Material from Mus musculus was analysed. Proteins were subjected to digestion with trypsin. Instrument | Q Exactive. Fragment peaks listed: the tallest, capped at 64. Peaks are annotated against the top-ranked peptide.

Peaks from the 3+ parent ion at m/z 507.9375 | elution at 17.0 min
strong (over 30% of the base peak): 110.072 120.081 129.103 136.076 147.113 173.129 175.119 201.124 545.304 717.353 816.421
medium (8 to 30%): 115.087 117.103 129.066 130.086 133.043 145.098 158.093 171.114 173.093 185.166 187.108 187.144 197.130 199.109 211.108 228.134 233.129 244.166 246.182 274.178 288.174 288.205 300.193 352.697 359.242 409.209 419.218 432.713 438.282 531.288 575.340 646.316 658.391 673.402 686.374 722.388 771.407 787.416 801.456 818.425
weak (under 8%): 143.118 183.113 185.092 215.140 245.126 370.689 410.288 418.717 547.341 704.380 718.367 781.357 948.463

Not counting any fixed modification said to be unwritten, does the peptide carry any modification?
Yes. To be listed: carbamidomethylation on C7.

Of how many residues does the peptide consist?
It has 13 residues.

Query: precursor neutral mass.
Neutral mass: 1520.791 Da; formula: (m/z − 1.00728) × 3.

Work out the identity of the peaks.
- 110.07: imm H
- 175.12: y1
- 545.30: y5
- 438.28: b4
- 658.39: y6
- 288.17: b5^2
- 818.43: y7
- 686.37: b6-H2O
- 158.09: y1-NH3
- 288.21: y2
- 133.04: imm C(cam)
- 432.71: b7^2
- 352.70: b6^2
- 575.34: b5
- 359.24: y3
- 410.29: a4
- 704.38: b6

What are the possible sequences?
RPLAHEC(cam)LGEALR
Confidence: very high, 99%

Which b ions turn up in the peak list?
b4, b5, b6 and b7.

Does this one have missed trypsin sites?
No missed cleavages.